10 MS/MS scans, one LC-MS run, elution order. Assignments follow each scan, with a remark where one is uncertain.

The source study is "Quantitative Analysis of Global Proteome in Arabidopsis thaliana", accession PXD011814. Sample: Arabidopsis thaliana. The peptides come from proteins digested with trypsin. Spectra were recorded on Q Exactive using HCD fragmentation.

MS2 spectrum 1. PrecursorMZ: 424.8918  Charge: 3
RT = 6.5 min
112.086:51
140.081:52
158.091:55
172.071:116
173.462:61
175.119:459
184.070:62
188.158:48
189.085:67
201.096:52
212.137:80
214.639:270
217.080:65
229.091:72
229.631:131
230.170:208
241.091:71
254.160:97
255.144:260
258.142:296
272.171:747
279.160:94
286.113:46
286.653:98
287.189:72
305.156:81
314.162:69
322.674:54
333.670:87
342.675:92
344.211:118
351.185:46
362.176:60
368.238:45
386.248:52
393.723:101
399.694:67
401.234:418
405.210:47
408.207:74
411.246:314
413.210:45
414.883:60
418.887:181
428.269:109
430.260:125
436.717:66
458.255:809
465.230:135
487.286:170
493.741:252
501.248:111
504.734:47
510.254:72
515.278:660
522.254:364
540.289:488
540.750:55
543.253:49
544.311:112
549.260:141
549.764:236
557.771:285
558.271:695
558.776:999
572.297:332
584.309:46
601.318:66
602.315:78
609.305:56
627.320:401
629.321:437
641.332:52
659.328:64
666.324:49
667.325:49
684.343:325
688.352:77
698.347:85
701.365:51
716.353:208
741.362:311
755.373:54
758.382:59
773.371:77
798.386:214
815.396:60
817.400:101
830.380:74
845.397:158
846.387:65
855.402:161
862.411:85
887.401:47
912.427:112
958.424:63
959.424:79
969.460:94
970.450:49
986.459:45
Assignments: 175.119: y1, 272.171: y2, 428.269: y3, 214.639: y3++, 279.160: y4++, 322.674: y5++, 701.365: y6, 351.185: y6++, 758.382: y7, 408.207: y8++, 436.717: y9++, 465.230: y10++, 986.459: y11, 493.741: y11++, 287.189: b1, 344.211: b2, 401.234: b3, 458.255: b4, 515.278: b5, 572.297: b6, 629.321: b7, 716.353: b8, 845.397: b9, 501.248: b10++, 158.091: y1-NH3, 254.160: y2-H2O, 255.144: y2-NH3, 411.246: y3-NH3, 540.289: y4-NH3, 627.320: y5-NH3, 314.162: y5-NH3++, 684.343: y6-NH3, 342.675: y6-NH3++, 741.362: y7-NH3, 798.386: y8-NH3, 399.694: y8-NH3++, 855.402: y9-NH3, 912.427: y10-NH3, 969.460: y11-NH3, 698.347: b8-H2O, 430.260: a4, 688.352: a8, 817.400: a9, 418.887: precursor-H2O+++, 172.071: internal GGG, 189.085: internal SE-CO, 217.080: internal SE, 229.091: internal GGGG, 112.086: imm. R-NH3, 230.170: cleaved tag
ID: (+229.16)-GGGGGGGSERPR
Reliability: confident, 99%
Backbone bonds with an ion: 11 of 11; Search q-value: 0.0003

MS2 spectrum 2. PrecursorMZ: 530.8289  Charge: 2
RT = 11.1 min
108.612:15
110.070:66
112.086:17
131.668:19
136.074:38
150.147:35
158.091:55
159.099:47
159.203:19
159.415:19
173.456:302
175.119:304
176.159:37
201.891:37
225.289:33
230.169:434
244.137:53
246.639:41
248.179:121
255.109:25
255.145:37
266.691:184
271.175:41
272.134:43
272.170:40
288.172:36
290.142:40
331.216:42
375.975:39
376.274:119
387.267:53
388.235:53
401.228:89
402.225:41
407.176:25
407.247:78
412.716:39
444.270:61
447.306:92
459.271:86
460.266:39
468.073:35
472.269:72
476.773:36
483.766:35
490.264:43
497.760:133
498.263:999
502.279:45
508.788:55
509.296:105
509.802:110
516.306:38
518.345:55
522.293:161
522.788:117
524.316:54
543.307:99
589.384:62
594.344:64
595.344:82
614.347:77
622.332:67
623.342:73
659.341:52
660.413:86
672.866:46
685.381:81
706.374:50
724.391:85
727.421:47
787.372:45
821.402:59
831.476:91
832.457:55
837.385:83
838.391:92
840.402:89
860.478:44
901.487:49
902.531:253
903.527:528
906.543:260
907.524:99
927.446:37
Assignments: 376.274: y1, 447.306: y2, 518.345: y3, 589.384: y4, 660.413: y5, 401.228: b2, 472.269: b3, 543.307: b4, 614.347: b5, 685.381: b6, 444.270: a3, 230.169: cleaved tag
ID: (+229.16)-GNAAAAK(+229.16)
Reliability: probable, 90%
Backbone bonds with an ion: 5 of 6; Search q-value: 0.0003

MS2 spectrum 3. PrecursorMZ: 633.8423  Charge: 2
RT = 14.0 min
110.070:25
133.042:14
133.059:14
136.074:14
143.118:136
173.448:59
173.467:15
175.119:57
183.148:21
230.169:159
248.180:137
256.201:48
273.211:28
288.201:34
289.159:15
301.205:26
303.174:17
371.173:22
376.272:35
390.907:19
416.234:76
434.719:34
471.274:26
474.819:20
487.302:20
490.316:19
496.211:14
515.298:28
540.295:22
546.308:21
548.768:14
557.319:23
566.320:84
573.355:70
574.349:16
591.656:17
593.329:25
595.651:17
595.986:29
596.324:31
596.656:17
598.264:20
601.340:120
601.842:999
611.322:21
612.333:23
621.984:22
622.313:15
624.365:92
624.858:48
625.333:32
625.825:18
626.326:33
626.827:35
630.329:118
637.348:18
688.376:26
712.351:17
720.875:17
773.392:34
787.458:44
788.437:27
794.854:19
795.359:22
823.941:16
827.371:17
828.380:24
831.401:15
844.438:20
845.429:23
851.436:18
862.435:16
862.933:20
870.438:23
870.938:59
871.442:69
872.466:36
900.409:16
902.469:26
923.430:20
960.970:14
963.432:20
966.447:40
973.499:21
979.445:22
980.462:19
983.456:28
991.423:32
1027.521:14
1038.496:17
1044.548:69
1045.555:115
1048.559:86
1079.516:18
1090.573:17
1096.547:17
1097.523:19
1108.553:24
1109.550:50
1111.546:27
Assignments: 376.272: y1, 490.316: y2, 637.348: y3, 851.436: y5, 301.205: b1, 416.234: b2, 515.298: b3, 630.329: b4, 573.355: y3-CH4SO, 688.376: y4-CH4SO, 902.469: y6-CH4SO, 273.211: a1, 487.302: a3, 601.842: precursor-CH4SO++, 230.169: cleaved tag
ID: (+229.16)-ADVDM(+15.99)NK(+229.16)
Reliability: probable, 90%
Backbone bonds with an ion: 6 of 6; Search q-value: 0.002

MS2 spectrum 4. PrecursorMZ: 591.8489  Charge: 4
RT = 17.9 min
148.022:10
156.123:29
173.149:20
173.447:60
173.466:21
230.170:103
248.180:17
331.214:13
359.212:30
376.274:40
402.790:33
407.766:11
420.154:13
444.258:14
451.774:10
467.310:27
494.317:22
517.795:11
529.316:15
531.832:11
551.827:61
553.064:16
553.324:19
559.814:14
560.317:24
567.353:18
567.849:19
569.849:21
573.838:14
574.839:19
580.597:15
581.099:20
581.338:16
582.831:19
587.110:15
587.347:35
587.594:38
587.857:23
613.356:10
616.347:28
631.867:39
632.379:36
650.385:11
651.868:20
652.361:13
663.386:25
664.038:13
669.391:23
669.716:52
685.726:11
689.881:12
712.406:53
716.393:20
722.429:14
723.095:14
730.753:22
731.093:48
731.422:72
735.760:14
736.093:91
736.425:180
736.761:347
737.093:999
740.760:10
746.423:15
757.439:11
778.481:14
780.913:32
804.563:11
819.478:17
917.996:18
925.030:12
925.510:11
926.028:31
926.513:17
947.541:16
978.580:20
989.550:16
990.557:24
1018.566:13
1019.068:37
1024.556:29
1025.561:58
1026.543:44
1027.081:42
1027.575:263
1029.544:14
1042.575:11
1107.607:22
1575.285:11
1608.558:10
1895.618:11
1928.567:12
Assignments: 376.274: y1, 804.563: y3, 402.790: y3++, 467.310: y4++, 531.832: y5++, 567.353: y6++, 631.867: y7++, 650.385: y11+++, 669.391: y12+++, 359.212: b1, 529.316: b3, 494.317: b5++, 551.827: b6++, 616.347: b7++, 651.868: b8++, 716.393: b9++, 780.913: b10++, 331.214: a1, 587.347: precursor-H2O++++, 587.594: precursor-NH3++++, 230.170: cleaved tag, 567.849: y6++ isotope
ID: (+229.16)-EGITK(+229.16)DEAEEAK(+229.16)K(+229.16)
Reliability: probable, 90%
Backbone bonds with an ion: 10 of 12; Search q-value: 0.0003

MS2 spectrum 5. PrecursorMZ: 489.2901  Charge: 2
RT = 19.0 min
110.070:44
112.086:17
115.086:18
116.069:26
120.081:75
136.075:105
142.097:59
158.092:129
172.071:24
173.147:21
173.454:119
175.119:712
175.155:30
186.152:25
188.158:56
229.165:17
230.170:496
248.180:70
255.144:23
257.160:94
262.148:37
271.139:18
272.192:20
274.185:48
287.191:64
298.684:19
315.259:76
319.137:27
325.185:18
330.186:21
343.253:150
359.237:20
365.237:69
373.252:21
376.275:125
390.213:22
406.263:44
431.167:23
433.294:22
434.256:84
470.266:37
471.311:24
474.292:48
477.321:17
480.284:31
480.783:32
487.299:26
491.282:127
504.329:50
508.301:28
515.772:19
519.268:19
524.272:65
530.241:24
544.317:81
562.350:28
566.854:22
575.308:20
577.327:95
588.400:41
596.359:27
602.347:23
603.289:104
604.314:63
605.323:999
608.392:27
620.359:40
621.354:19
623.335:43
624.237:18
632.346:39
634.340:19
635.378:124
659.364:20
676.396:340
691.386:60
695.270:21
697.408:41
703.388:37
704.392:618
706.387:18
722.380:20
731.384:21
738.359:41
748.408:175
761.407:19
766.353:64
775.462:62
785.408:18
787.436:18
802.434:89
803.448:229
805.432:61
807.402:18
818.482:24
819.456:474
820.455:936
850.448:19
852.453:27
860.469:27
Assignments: 175.119: y1, 274.185: y2, 373.252: y3, 487.299: y4, 544.317: y5, 691.386: y6, 287.191: b1, 434.256: b2, 491.282: b3, 605.323: b4, 704.392: b5, 803.448: b6, 158.092: y1-NH3, 257.160: y2-NH3, 470.266: y4-NH3, 406.263: a2, 577.327: a4, 676.396: a5, 775.462: a6, 480.284: precursor-H2O++, 480.783: precursor-NH3++, 271.139: internal GNV, 319.137: internal FGN, 112.086: imm. R-NH3, 120.081: imm. F, 230.170: cleaved tag
ID: (+229.16)-GFGNVVR
Reliability: confident, 99%
Backbone bonds with an ion: 6 of 6; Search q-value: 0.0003

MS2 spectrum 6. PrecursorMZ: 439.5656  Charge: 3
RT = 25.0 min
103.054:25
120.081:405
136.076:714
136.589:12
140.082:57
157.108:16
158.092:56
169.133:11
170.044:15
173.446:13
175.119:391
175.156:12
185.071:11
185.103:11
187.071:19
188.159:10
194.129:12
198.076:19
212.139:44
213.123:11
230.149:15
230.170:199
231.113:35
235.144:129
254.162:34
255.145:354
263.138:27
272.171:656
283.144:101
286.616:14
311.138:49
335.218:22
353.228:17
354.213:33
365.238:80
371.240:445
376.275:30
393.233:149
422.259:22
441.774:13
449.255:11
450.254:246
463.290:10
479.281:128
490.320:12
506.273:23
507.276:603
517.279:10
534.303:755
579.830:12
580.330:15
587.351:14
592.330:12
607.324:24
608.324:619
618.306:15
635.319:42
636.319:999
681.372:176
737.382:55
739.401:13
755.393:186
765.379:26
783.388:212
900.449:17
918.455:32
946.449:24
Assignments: 175.119: y1, 272.171: y2, 136.589: y2++, 371.240: y3, 534.303: y4, 681.372: y5, 393.233: b1, 450.254: b2, 507.276: b3, 636.319: b4, 783.388: b5, 946.449: b6, 157.108: y1-H2O, 158.092: y1-NH3, 254.162: y2-H2O, 255.145: y2-NH3, 353.228: y3-H2O, 354.213: y3-NH3, 517.279: y4-NH3, 618.306: b4-H2O, 765.379: b5-H2O, 365.238: a1, 422.259: a2, 479.281: a3, 608.324: a4, 755.393: a5, 918.455: a6, 187.071: internal GE, 235.144: internal YV-CO, 263.138: internal YV, 283.144: internal FY-CO, 311.138: internal FY, 120.081: imm. F, 136.076: imm. Y, 230.170: cleaved tag
ID: (+229.16)-YGGEFYVPR
Reliability: confident, 99%
Backbone bonds with an ion: 8 of 8; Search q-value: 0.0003

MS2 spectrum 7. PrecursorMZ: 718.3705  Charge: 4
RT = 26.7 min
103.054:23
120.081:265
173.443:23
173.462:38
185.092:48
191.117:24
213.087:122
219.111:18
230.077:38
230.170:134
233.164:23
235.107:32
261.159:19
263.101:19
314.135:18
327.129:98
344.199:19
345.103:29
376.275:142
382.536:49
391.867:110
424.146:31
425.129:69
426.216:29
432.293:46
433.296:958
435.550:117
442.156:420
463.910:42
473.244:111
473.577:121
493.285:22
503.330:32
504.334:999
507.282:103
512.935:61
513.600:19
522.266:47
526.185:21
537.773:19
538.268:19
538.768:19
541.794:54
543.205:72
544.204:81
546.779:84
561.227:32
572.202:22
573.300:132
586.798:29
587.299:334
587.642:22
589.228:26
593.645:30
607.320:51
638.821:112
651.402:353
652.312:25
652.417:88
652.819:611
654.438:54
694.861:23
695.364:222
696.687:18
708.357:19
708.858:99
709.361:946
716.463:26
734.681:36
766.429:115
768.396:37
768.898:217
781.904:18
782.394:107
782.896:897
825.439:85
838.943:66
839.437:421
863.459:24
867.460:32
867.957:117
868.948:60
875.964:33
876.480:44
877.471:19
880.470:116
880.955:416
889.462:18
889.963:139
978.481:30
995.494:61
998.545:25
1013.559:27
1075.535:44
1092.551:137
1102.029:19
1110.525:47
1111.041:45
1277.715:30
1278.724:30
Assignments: 376.275: y1, 433.296: y2, 504.334: y3, 651.402: y4, 766.429: y5, 880.470: y6, 995.494: y7, 1092.551: y8, 546.779: y8++, 716.463: b2, 1013.559: b4, 507.282: b4++, 587.299: b5++, 391.867: b5+++, 652.819: b6++, 435.550: b6+++, 709.361: b7++, 473.244: b7+++, 782.896: b8++, 522.266: b8+++, 839.437: b9++, 889.963: b10++, 593.645: b10+++, 1110.525: b14++, 978.481: y7-NH3, 537.773: y8-H2O++, 538.268: y8-NH3++, 880.955: b10-H2O++, 1102.029: b14-NH3++, 185.092: internal PD-CO, 191.117: internal FA-CO, 213.087: internal PD, 219.111: internal FA, 230.077: internal DN, 233.164: internal LF-CO, 235.107: internal DF-CO, 261.159: internal LF, 263.101: internal DF, 314.135: internal TPD, 327.129: internal PDN, 345.103: internal DND, 442.156: internal PDND, 589.228: internal PDNDF, 120.081: imm. F, 230.170: cleaved tag, 473.577: b7+++ isotope, 538.768: y8-NH3++ isotope
ID: (+229.16)-K(+229.16)EC(+57.02)HC(+57.02)MLFLTPDNDFAGK(+229.16)
Reliability: confident, 99%
Backbone bonds with an ion: 15 of 17; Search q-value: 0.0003

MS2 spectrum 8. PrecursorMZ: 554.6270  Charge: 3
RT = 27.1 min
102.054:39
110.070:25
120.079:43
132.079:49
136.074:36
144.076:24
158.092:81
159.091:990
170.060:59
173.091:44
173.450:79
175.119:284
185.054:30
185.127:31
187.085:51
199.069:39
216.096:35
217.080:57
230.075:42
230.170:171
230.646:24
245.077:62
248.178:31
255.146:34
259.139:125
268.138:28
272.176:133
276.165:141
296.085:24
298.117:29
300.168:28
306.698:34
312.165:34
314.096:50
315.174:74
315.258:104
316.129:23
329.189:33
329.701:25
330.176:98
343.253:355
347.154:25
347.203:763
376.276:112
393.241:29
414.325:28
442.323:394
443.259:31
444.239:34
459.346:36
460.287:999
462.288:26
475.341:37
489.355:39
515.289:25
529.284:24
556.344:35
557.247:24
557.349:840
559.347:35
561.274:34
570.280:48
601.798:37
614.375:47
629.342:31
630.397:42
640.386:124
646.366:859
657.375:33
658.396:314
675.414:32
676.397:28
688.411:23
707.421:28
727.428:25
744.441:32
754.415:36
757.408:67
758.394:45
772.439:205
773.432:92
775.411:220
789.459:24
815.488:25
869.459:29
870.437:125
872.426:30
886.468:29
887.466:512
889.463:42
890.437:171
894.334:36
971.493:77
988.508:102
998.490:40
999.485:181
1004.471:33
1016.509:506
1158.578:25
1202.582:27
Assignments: 175.119: y1, 276.165: y2, 347.203: y3, 460.287: y4, 230.646: y4++, 646.366: y5, 775.411: y6, 890.437: y7, 1004.471: y8, 343.253: b1, 442.323: b2, 557.349: b3, 658.396: b4, 772.439: b5, 887.466: b6, 1016.509: b7, 1202.582: b8, 158.092: y1-NH3, 259.139: y2-NH3, 329.189: y3-H2O, 330.176: y3-NH3, 443.259: y4-NH3, 629.342: y5-NH3, 315.174: y5-NH3++, 872.426: y7-H2O, 640.386: b4-H2O, 869.459: b6-H2O, 870.437: b6-NH3, 998.490: b7-H2O, 999.485: b7-NH3, 315.258: a1, 414.325: a2, 630.397: a4, 744.441: a5, 988.508: a7, 173.091: internal AT, 185.127: internal IA, 199.069: internal DT-H2O, 216.096: internal TN, 217.080: internal DT, 230.075: internal ND, 245.077: internal DE, 272.176: internal WI-CO, 298.117: internal EW-H2O, 300.168: internal WI, 316.129: internal EW, 102.054: imm. E, 159.091: imm. W, 230.170: cleaved tag
ID: (+229.16)-IVDTNDEWIATR
Reliability: confident, 99%
Backbone bonds with an ion: 11 of 11; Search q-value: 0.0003

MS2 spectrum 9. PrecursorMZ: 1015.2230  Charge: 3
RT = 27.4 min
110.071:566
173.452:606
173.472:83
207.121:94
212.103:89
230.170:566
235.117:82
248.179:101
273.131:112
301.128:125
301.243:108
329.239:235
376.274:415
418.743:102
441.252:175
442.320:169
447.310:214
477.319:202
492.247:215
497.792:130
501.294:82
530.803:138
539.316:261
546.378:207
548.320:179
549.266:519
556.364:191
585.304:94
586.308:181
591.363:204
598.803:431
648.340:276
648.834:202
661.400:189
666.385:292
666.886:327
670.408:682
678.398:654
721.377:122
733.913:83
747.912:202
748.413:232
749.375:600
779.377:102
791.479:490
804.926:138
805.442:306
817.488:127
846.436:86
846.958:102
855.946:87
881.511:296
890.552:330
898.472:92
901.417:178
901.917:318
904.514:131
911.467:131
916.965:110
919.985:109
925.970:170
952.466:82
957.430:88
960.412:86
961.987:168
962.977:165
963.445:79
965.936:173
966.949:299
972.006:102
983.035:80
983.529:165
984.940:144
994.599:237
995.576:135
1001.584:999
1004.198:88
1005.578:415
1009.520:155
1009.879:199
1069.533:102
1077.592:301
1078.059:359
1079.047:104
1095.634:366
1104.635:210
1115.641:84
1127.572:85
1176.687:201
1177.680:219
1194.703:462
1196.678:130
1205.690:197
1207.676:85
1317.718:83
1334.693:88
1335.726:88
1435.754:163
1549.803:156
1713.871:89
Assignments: 376.274: y1, 477.319: y2, 591.363: y3, 678.398: y4, 791.479: y5, 890.552: y6, 1005.578: y7, 1104.635: y8, 1205.690: y9, 1549.803: y12, 329.239: b1, 442.320: b2, 556.364: b3, 670.408: b4, 881.511: b6, 994.599: b7, 1095.634: b8, 1194.703: b9, 666.385: b10++, 747.912: b11++, 804.926: b12++, 919.985: b14++, 1334.693: b22++, 1317.718: y10-NH3, 916.965: y14-NH3++, 1176.687: b9-H2O, 1177.680: b9-NH3, 846.958: b13-NH3++, 911.467: b14-NH3++, 961.987: b15-NH3++, 301.243: a1, 110.071: imm. H, 230.170: cleaved tag, 666.886: b10++ isotope, 748.413: b11++ isotope
ID: (+229.16)-VINNPNITVHYNTETVDVLSNTK(+229.16)
Reliability: confident, 99%
Backbone bonds with an ion: 20 of 22; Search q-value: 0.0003

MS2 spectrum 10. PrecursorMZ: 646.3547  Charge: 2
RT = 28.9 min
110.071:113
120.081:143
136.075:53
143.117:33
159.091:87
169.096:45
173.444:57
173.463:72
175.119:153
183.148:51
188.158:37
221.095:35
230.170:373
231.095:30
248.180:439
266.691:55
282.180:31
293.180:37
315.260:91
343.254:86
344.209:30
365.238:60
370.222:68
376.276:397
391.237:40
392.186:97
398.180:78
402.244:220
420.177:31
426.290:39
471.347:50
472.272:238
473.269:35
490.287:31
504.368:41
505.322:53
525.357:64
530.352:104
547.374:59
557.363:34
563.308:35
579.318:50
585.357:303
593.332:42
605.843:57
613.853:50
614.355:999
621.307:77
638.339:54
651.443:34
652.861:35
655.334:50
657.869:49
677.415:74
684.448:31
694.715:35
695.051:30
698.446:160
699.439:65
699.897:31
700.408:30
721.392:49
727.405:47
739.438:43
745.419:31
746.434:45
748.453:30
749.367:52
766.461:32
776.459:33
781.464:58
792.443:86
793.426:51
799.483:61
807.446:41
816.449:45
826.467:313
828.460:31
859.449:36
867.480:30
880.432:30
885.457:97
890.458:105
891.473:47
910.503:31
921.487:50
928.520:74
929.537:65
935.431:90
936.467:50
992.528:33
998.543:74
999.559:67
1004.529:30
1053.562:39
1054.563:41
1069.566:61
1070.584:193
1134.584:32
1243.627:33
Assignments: 175.119: y1, 402.244: y3, 343.254: b1, 490.287: b2, 890.458: b5, 885.457: y7-CH4SO, 426.290: b2-CH4SO, 472.272: b2-H2O, 525.357: b3-CH4SO, 826.467: b5-CH4SO, 315.260: a1, 614.355: precursor-CH4SO++, 159.091: imm. W, 230.170: cleaved tag
ID: (+229.16)-LM(+15.99)VWDINR
Reliability: possible, 60%
Alternative assignments: (+229.16)-LM(+15.99)VWDLNR - unlikely, 25%
The sequence fits with Ile and with Leu.